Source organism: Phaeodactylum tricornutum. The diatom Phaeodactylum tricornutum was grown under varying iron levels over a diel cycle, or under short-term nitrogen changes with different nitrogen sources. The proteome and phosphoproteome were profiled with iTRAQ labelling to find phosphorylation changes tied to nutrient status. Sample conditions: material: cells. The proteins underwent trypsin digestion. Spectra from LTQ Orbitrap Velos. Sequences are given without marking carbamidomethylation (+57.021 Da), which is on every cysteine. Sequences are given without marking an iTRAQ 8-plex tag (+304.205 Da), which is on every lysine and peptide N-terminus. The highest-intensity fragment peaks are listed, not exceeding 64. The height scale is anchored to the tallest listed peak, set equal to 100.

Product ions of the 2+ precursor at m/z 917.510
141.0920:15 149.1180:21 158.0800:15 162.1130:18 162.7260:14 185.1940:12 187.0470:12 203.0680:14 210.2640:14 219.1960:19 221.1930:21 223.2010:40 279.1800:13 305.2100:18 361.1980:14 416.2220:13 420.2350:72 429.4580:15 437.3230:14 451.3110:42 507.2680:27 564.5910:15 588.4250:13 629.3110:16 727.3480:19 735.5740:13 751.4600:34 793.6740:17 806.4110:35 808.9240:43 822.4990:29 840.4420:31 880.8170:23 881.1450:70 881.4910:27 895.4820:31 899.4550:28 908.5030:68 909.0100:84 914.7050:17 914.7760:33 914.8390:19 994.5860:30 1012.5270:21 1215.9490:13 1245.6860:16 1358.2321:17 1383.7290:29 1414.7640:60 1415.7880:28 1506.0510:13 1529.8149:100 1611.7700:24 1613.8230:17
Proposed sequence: DSGYLTAATAQK (confidence 0.99)
Modified residues: only the fixed ones
Chemical formula: C66[13C]14H132N20[15N]2O26
Matched intensity: 38%
Protein's organism: Phaeodactylum tricornutum
Measured neutral mass: 1833.005 Da
Ions assigned: 909.0100: parent-NH3 2+; 420.2350: b1; 908.5030: parent-H2O 2+; 1414.7640: y11; 451.3110: y1; 751.4600: y4; 840.4420: b5; 994.5860: y7; 822.4990: y5; 1383.7290: b11; 507.2680: b2; 1012.5270: b7; 727.3480: b4; 305.2100: intact tag